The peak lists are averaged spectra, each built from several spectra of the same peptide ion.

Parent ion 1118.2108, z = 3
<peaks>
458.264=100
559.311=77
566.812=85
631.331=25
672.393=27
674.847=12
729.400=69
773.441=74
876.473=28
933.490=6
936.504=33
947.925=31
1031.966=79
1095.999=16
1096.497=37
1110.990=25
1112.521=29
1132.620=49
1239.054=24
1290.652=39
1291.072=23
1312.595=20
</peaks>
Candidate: VLTTTNVFGTQQPAGGSDDDSEPVYTLTPVSR
Confidence in the match: 0.90
Modifications: none; Calculated mass: 3351.6107 Da; Explained intensity: 95%
Explained peaks:
y4: 458.264
y10(2+): 566.812
y20(2+): 1031.966
y5: 559.311
y7: 773.441
b7: 729.400
y10: 1132.620
b12: 1290.652
y21(2+) 13C: 1096.497
y8: 936.504
y18(2+): 947.925
prec-NH3(3+): 1112.521
b8: 876.473
y6: 672.393
y11(2+): 631.331
y24(2+): 1239.054
y25(2+): 1312.595
y21(2+): 1095.999
y12(2+): 674.847
b9: 933.490

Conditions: Origin (species): Zea mays. Ions fragmented via CID.